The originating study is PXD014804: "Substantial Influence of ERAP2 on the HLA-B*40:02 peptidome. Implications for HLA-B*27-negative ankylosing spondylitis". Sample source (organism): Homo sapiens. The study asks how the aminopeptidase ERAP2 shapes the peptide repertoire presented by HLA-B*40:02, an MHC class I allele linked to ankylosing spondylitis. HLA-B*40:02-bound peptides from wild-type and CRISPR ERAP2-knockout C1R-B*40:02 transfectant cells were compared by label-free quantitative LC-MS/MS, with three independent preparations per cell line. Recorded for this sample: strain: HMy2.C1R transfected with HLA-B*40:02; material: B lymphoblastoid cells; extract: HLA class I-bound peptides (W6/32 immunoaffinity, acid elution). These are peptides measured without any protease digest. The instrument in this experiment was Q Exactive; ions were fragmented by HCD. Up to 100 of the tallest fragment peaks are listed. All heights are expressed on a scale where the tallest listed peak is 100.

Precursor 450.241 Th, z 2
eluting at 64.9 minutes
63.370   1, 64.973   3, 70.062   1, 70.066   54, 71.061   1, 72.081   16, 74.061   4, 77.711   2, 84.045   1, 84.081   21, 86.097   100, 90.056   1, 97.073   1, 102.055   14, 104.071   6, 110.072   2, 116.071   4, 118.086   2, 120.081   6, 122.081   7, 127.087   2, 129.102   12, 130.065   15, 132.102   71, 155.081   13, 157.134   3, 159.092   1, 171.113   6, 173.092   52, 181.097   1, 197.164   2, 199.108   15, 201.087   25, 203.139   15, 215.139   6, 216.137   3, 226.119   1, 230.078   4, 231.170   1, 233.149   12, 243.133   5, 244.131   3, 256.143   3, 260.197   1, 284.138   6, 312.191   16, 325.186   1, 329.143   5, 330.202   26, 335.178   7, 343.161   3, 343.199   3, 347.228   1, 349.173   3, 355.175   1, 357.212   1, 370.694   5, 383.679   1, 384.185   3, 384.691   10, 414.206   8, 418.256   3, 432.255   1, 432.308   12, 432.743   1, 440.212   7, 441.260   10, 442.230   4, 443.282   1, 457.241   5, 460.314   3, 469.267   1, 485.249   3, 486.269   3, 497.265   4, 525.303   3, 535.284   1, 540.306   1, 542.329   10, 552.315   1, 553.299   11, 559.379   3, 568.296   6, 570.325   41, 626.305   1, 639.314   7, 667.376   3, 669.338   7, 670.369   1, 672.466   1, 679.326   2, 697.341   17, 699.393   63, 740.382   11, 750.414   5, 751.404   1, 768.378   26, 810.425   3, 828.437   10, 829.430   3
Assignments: [(132.102, "y(1)"), (203.139, "y(2)"), (486.269, "y(4)"), (699.393, "y(6)"), (828.437, "y(7)"), (201.087, "b(2)"), (414.206, "b(4)"), (697.341, "b(6)"), (349.173, "b(6)^2+"), (768.378, "b(7)"), (384.691, "b(7)^2+"), (810.425, "y(7)-H2O"), (679.326, "b(6)-H2O"), (173.092, "a(2)"), (740.382, "a(7)"), (256.143, "internal-PW-CO"), (284.138, "internal-PW"), (355.175, "internal-PWA"), (497.265, "internal-GRPW"), (70.066, "Imm-P"), (84.045, "Imm-E-H2O"), (86.097, "Imm-L/I"), (102.055, "Imm-E"), (159.092, "Imm-W")]
ID: AEGRPWAL
Probability: 99%
PTMs: none
Matched intensity: 55%
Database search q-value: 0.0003
Organism: Homo sapiens
Observed mass: 898.467 Da
Probably co-isolated: KDVNIPTL/2 at m/z 450.26, with y(2) 233.149, b(2) 244.131, y(3) 330.202, b(3) 343.199, b(4) 457.241, b(5) 570.325, b(6) 667.376